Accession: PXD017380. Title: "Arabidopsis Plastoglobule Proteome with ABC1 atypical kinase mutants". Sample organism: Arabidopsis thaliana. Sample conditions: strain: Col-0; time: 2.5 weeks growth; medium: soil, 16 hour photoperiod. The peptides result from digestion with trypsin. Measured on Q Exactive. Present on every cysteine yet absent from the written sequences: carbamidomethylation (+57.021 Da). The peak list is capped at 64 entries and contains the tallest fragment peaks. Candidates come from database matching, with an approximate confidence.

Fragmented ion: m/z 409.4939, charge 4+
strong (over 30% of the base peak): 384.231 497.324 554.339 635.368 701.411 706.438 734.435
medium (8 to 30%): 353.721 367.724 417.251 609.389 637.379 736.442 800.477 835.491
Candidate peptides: {"TPLRPGGGVVFGPRPK": "strong"}
Modified residues: none; Calculated mass: 1633.9416 Da; Precursor error: +3.0 ppm; Backbone bonds with an ion: 5 of 15
Labelled peaks: 497.324 [y_4], 554.339 [y_5], 701.411 [y_6], 800.477 [y_7], 384.231 [y_15(4+)], 835.491 [b_9]